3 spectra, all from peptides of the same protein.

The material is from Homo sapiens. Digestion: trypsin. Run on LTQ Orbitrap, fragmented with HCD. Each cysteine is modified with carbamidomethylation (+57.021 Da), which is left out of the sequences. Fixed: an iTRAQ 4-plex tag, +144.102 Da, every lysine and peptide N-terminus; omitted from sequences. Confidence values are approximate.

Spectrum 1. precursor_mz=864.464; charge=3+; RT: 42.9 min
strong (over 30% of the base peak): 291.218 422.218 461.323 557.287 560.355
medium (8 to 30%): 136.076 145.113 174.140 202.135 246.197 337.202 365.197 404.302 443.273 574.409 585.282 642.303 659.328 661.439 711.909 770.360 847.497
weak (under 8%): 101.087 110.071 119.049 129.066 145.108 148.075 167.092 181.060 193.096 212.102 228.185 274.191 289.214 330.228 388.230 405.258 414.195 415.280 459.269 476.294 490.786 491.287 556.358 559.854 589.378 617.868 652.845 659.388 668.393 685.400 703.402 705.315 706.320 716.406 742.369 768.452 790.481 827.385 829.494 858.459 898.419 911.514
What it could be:
- GYGYGQGAGTLSTDKGESLGIK, confident, 99%
Annotation: y1 (291.218), y8^2 (560.355), y3 (461.323), b3 (422.218), a4 (557.287), y5 (661.439), b4 (585.282), b5 (642.303), y2 (404.302), b6 (770.360), immonium Y (136.076), b1 (202.135), a2 (337.202), y7 (847.497), y11^2 (711.909), y4 (574.409), b2 (365.197), b7 (827.385), y10^2 (668.393), internal GA (129.066), p-H2O^3 (858.459), a6 (742.369), y1-NH3 (274.191), internal KGE (459.269), y9^2 (617.868), b8 (898.419), y6 (790.481), y16^2 (911.514), y10-H2O^2 (659.388), y12^2 (768.452), internal DK (388.230), y11-NH3^2 (703.402), y7-H2O (829.494), internal KG (330.228)

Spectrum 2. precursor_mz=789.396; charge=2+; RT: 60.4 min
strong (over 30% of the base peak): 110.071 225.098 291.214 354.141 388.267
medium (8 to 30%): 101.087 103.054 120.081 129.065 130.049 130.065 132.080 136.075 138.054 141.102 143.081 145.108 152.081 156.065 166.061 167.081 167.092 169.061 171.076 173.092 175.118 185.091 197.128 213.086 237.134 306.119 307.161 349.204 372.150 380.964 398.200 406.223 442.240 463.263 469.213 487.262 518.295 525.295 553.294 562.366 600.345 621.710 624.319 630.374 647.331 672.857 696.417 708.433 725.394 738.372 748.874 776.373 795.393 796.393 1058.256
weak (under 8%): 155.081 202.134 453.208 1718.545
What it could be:
- GFGFGQGAGALVHSE, confident, 99%
Annotation: immonium H (110.071), y3-H2O (354.141), immonium F (120.081), b3 (406.223), cleaved tag (145.108), a4 (525.295), b6 (738.372), y3 (372.150), b4 (553.294), y1-H2O (130.049), b7 (795.393), b2 (349.204), y4-H2O (453.208), b1 (202.134)

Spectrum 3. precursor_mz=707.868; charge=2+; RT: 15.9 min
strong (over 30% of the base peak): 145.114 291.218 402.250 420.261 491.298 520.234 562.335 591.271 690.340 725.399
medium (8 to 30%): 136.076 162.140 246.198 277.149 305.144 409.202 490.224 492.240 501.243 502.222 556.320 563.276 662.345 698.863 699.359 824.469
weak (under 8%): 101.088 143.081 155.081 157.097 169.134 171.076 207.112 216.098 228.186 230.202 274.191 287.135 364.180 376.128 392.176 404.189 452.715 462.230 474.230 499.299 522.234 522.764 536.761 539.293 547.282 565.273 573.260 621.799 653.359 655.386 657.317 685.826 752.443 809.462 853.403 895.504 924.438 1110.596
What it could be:
- CSQAVYAAEK, confident, 99%
Annotation: y1 (291.218), y5 (725.399), y3 (491.298), b4 (591.271), b3 (520.234), y4 (562.335), b5 (690.340), y2-H2O (402.250), y2 (420.261), a1 (277.149), b1 (305.144), a3 (492.240), y6 (824.469), b3-H2O (502.222), immonium Y (136.076), p-NH3^2 (699.359), a4 (563.276), a5 (662.345), p-H2O^2 (698.863), y7 (895.504), b2 (392.176), b6 (853.403), y9 (1110.596), y1-NH3 (274.191), b4-H2O (573.260), b7 (924.438), internal AA (143.081), a2 (364.180), internal SQ (216.098), internal SQA (287.135)

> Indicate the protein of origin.
Cysteine and glycine-rich protein 1 (CSRP1, P21291).

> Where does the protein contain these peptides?
GYGYGQGAGTLSTDKGESLGIK (70-91), CSQAVYAAEK (122-131), GFGFGQGAGALVHSE (179-193).

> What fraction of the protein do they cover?
Covered residues: 47/193 (24%).